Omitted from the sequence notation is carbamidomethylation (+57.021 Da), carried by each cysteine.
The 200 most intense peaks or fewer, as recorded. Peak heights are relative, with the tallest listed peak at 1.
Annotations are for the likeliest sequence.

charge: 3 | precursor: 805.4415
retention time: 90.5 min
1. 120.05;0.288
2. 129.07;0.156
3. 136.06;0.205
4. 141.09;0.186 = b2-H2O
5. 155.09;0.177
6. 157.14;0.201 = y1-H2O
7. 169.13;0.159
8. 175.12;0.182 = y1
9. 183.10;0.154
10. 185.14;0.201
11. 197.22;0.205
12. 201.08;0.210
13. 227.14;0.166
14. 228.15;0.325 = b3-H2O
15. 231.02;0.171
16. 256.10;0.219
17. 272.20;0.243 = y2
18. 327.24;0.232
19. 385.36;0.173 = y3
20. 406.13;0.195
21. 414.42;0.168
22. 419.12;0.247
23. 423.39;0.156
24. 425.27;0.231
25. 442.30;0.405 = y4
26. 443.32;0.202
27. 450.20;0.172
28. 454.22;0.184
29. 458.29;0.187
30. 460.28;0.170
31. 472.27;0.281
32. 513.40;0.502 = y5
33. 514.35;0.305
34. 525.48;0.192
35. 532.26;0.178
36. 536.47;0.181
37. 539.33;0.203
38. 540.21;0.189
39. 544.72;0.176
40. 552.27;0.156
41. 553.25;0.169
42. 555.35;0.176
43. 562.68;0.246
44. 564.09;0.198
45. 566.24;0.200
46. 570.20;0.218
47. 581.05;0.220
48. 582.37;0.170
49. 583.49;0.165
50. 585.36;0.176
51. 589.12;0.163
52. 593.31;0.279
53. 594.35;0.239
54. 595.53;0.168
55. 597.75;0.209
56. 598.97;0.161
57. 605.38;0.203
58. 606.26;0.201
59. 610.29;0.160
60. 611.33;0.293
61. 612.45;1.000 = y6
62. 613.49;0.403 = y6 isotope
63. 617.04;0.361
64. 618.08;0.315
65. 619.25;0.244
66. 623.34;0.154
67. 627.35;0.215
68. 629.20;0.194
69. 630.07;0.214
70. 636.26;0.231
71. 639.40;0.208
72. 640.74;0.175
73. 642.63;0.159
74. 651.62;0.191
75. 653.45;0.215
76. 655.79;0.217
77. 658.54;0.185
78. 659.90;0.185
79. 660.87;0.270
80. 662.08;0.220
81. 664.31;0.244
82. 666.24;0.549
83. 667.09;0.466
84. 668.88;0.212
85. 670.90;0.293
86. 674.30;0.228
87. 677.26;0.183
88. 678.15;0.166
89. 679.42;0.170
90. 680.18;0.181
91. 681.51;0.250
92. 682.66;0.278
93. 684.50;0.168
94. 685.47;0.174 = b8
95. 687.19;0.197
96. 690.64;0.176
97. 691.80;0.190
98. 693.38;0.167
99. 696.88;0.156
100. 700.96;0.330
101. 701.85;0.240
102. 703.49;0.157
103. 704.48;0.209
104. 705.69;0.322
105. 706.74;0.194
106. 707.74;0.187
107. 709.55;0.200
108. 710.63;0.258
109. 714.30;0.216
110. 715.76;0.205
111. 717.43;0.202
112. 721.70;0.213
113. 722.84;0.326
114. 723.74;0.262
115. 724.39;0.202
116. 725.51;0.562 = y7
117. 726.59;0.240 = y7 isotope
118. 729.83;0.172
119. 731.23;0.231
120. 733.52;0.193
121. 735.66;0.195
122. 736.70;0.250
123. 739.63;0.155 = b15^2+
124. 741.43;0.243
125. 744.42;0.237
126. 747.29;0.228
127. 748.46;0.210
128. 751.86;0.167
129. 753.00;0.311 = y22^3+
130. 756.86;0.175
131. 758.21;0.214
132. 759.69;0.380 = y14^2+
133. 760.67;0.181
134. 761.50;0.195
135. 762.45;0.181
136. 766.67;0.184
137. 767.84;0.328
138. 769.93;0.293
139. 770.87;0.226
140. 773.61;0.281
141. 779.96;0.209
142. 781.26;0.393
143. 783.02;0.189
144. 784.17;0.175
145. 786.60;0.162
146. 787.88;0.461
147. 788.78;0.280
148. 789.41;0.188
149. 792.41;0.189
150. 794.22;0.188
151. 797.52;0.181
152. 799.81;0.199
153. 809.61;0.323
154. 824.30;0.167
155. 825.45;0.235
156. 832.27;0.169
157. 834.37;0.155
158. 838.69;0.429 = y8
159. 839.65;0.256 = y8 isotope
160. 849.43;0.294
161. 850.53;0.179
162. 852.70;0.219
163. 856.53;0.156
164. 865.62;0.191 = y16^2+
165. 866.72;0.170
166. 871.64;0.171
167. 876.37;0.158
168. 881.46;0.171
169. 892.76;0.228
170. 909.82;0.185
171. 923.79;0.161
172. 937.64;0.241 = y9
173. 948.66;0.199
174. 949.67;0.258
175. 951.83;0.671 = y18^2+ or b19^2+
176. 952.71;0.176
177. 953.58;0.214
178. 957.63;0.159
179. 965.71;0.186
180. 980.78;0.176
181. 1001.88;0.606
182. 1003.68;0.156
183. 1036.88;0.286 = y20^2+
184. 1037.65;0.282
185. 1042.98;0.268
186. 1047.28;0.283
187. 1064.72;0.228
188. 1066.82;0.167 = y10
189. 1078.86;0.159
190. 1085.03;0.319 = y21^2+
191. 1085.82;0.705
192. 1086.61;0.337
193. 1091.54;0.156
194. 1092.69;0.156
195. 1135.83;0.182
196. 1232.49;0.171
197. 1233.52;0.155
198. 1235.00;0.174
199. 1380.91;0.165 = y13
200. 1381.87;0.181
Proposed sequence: ASSPAVGDIVHANEEVLLVAGLPR
Estimated probability: 99%
Close rivals: none
Modified residues: none
Molecular formula: C106H176N30O34
Theoretical neutral mass: 2413.2965 Da
Precursor error: +2.5 ppm
Observed mass: 2413.303 Da
Residues whose order the peaks leave open: A1-S2, A5-D8, I9-V10, A12-E14

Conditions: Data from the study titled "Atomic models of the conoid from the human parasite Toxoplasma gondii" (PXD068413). This sample is of Toxoplasma gondii origin. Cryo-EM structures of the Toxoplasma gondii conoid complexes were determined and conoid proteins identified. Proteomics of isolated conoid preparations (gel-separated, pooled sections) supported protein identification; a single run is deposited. Proteins were digested with trypsin. MS instrument: Orbitrap Eclipse. Low-resolution MS/MS; allow 0.5 m/z on fragment masses.